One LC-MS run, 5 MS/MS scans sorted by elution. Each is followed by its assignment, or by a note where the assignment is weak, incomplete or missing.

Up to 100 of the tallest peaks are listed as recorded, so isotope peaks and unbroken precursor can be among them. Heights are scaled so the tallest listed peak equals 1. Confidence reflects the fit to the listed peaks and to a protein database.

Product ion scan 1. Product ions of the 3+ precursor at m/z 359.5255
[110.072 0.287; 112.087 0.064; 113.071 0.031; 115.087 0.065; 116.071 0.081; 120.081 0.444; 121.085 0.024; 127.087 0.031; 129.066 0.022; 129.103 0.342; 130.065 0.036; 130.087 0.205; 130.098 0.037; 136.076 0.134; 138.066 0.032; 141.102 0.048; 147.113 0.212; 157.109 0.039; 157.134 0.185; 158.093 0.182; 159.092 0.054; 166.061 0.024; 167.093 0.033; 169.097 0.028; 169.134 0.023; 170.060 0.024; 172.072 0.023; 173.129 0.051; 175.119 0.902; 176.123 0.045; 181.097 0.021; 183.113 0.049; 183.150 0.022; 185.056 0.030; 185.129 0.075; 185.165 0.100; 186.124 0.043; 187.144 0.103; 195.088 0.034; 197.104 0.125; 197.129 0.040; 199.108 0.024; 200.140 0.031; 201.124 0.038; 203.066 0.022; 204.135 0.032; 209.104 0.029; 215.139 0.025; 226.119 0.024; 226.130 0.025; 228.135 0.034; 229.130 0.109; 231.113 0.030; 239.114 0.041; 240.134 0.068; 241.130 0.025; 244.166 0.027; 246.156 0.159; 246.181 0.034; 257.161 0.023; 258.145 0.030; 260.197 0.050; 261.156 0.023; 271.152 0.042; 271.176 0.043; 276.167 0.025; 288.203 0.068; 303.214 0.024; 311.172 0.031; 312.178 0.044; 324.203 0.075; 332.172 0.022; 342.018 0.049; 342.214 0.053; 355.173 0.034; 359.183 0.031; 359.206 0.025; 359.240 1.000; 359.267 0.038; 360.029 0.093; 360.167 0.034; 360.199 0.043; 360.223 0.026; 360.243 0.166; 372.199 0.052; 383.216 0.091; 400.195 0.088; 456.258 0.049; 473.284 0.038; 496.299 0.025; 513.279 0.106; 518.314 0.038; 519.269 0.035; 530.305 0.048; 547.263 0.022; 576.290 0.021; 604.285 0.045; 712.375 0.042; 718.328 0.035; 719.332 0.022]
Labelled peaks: 175.119 y1 +R; 246.156 y2 +A; 473.284 y4 +NL; 530.305 y5 +G; 271.152 b2 +[Carbamidomethyl]-GR; 400.195 b3 +E; 547.263 b4 +F; 604.285 b5 +G; 718.328 b6 +N; 157.109 y1-H2O; 158.093 y1-NH3; 229.130 y2-NH3; 342.214 y3-NH3; 456.258 y4-NH3; 513.279 y5-NH3; 372.199 a3; 519.269 a4; 576.290 a5; 112.087 Imm-R-NH3; 120.081 Imm-F; 121.085 Imm-F 13C; 176.123 y1 13C; 719.332 b6 13C
Assignment: [Carbamidomethyl]-GREFGNLAR
How sure: less likely, 35%
Could also be: GRE[Carbamidomethyl]FGNLAR (less likely, 30%)

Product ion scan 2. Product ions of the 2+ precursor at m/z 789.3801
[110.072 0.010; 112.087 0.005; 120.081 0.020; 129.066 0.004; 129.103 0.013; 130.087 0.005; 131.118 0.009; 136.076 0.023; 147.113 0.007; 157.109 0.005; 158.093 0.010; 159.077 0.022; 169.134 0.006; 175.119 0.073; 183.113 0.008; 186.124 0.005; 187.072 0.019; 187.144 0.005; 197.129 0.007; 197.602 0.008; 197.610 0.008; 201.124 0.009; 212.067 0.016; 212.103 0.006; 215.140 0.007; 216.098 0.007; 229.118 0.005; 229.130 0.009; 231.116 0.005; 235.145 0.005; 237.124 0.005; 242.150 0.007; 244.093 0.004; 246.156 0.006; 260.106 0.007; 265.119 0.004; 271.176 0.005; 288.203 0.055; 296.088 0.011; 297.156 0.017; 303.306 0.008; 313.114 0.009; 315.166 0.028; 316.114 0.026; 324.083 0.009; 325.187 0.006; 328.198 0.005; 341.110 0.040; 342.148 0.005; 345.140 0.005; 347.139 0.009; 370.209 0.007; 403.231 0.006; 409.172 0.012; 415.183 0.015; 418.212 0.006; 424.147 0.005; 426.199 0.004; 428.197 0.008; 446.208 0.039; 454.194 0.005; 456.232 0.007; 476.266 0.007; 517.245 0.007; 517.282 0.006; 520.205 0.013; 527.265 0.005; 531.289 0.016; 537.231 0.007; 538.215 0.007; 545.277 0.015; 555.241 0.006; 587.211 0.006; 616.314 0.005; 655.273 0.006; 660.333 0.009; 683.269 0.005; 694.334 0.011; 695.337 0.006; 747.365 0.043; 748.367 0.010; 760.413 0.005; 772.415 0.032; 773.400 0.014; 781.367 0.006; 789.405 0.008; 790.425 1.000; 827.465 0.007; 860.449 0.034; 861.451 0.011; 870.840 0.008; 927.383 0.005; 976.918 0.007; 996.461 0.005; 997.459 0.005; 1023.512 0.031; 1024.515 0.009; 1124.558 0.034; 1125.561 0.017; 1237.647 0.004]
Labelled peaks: 175.119 y1 +R; 288.203 y2 +L; 403.231 y3 +D; 531.289 y4 +Q; 660.333 y5 +E; 747.365 y6 +S; 860.449 y7 +L; 1023.512 y8 +Y; 1124.558 y9 +T; 1237.647 y10 +I; 212.067 b2 +N[Ammonia-loss]N; 341.110 b3 +E; 454.194 b4 +I; 555.241 b5 +T; 157.109 y1-H2O; 158.093 y1-NH3; 271.176 y2-NH3; 324.083 b3-NH3; 537.231 b5-H2O; 538.215 b5-NH3; 313.114 a3; 426.199 a4; 183.113 internal-LS-H2O; 187.144 internal-IT-CO; 197.129 internal-IT-H2O; 201.124 internal-LS; 215.140 internal-IT; 216.098 internal-NE-CO; 229.118 internal-DL; 237.124 internal-TY-CO; 244.093 internal-NE; 265.119 internal-TY; 345.140 internal-SEQ; 112.087 Imm-R-NH3; 136.076 Imm-Y; 748.367 y6 13C; 861.451 y7 13C; 1024.515 y8 13C; 1125.561 y9 13C
Assignment: N[Ammonia-loss]NEITYLSEQDLR
How sure: less likely, 35%
Could also be: NN[Ammonia-loss]EITYLSEQDLR (less likely, 35%)

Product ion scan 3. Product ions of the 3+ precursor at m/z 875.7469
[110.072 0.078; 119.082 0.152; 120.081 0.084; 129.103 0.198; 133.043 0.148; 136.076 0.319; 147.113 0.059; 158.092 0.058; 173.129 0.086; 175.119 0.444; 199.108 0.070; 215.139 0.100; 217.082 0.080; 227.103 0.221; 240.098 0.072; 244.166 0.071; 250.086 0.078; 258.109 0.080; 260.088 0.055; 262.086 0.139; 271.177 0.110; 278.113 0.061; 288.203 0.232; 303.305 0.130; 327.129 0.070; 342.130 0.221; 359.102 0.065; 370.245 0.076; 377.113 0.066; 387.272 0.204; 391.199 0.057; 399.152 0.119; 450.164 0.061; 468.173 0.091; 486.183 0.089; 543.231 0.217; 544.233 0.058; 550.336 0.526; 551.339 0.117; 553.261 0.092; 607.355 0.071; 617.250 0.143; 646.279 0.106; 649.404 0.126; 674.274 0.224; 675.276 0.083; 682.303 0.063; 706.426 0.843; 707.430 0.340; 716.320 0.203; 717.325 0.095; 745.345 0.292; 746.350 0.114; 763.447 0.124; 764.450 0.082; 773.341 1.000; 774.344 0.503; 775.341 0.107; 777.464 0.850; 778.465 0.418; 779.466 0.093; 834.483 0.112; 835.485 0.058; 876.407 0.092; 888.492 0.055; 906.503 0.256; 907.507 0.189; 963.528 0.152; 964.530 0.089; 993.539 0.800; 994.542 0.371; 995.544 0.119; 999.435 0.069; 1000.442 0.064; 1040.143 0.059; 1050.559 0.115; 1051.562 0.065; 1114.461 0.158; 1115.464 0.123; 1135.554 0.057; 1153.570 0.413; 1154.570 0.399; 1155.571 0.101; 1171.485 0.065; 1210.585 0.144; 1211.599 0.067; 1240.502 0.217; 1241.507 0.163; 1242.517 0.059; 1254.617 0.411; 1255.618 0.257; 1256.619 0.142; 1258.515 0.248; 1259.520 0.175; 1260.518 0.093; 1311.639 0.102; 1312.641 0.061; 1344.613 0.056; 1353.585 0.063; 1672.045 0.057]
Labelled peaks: 175.119 y1 +R; 288.203 y2 +L; 387.272 y3 +V; 550.336 y4 +Y; 649.404 y5 +V; 706.426 y6 +G; 777.464 y7 +A; 906.503 y8 +E; 993.539 y9 +S; 1153.570 y10 +C[Carbamidomethyl]; 1254.617 y11 +T; 278.113 b2 +YN; 543.231 b4 +AH[Carbamidomethyl]; 674.274 b5 +M; 773.341 b6 +V; 999.435 b8 +PE; 1114.461 b9 +D; 1171.485 b10 +G; 1258.515 b11 +S; 158.092 y1-NH3; 271.177 y2-NH3; 370.245 y3-NH3; 888.492 y8-H2O; 1135.554 y10-H2O; 1240.502 b11-H2O; 1353.585 b12-H2O; 646.279 a5; 745.345 a6; 199.108 internal-PE-CO; 215.139 internal-LT; 217.082 internal-SE; 227.103 internal-PE; 240.098 internal-EAG-H2O; 258.109 internal-EAG; 260.088 internal-DGS; 262.086 internal-TC[Carbamidomethyl]; 342.130 internal-PED; 359.102 internal-C[Carbamidomethyl]SE-H2O; 377.113 internal-C[Carbamidomethyl]SE; 391.199 internal-AGVY; 399.152 internal-PEDG; 486.183 internal-PEDGS; 110.072 Imm-H; 133.043 Imm-C(cam); 136.076 Imm-Y; 544.233 b4 13C; 551.339 y4 13C; 675.276 b5 13C; 707.430 y6 13C; 746.350 a6 13C; 774.344 b6 13C; 775.341 b6 13C2; 778.465 y7 13C; 779.466 y7 13C2; 907.507 y8 13C; 994.542 y9 13C; 995.544 y9 13C2; 1000.442 b8 13C; 1115.464 b9 13C; 1154.570 y10 13C; 1155.571 y10 13C2; 1241.507 b11-H2O 13C; 1242.517 b11-H2O 13C2; 1255.618 y11 13C; 1256.619 y11 13C2; 1259.520 b11 13C; 1260.518 b11 13C2
Assignment: YNAH[Carbamidomethyl]MVPEDGSLTC[Carbamidomethyl]SEAGVYVLR
How sure: more likely than not, 70%

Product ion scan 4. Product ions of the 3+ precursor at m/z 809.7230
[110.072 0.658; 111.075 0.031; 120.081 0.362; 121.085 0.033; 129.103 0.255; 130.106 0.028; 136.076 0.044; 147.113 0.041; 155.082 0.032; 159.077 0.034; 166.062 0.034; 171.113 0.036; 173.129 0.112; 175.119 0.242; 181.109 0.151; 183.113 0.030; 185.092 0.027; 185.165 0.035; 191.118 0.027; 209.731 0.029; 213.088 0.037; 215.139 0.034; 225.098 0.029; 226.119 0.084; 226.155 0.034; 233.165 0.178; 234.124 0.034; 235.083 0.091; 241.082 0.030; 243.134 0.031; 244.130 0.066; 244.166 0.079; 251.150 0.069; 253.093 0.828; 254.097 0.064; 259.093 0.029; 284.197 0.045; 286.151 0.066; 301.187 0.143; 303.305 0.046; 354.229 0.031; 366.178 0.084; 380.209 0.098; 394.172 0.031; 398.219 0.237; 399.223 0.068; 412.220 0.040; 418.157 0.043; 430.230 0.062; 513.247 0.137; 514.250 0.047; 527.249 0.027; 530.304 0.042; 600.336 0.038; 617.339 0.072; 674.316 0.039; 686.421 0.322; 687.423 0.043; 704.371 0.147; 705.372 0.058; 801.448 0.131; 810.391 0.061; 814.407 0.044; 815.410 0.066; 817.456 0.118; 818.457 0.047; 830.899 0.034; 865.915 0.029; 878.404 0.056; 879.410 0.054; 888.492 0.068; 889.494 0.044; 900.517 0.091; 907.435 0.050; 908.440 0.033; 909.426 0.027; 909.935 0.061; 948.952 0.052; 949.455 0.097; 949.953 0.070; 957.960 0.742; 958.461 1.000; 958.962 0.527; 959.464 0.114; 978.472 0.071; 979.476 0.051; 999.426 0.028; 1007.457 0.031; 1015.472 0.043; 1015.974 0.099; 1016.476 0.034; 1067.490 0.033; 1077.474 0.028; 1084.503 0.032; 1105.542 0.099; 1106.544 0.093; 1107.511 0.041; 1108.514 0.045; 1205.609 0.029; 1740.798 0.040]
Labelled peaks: no assignments
Assignment: unassigned

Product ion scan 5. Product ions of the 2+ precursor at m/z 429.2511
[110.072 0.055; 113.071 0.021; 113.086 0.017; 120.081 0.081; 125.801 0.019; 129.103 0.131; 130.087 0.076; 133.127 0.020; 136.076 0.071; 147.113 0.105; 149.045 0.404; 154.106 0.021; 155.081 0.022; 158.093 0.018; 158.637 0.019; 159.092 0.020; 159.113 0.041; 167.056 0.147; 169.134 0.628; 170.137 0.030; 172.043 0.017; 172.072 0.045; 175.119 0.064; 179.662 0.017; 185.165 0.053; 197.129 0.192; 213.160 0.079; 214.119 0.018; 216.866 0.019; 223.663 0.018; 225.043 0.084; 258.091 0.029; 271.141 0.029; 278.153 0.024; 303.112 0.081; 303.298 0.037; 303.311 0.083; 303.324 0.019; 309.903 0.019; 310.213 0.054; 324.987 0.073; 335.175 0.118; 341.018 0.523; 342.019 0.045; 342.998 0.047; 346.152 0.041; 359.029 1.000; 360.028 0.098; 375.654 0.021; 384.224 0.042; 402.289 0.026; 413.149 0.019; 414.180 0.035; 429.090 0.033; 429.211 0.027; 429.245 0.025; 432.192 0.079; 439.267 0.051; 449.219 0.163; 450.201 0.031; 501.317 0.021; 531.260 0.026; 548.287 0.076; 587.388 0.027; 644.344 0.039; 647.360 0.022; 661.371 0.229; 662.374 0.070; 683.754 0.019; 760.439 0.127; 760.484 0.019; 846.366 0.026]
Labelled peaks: 147.113 y1 +K; 278.153 y2 +M; 335.175 y3 +G; 449.219 y4 +N; 548.287 y5 +V; 661.371 y6 +L; 760.439 y7 +V; 197.129 b2 +PV; 310.213 b3 +L; 129.103 y1-H2O; 130.087 y1-NH3; 432.192 y4-NH3; 531.260 y5-NH3; 644.344 y6-NH3; 169.134 a2; 271.141 internal-VNG; 303.112 internal-NGM; 384.224 internal-LVNG; 170.137 a2 13C; 662.374 y6 13C
Assignment: PVLVNGMK
How sure: almost certain, 99%
Elemental formula: C38H68N10O10S | Intensity explained: 38%

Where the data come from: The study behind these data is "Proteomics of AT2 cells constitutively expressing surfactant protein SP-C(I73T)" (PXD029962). Species of origin: Mus musculus. Proteomic comparison of isolated lung alveolar type 2 cells from postnatal day 21 mice. Mice carry the surfactant protein C I73T knock-in mutation, with or without AT2-specific Emc3 deletion, and are compared with controls. The aim is to see how Emc3 loss changes the proteome altered by the mutation. Sample details: strain: C57BL/6J; material: isolated lung alveolar type 2 cells; genotype: wild type (WT/CreERT). Proteins were cut into peptides with trypsin. How were the spectra acquired? On Q Exactive HF, using HCD.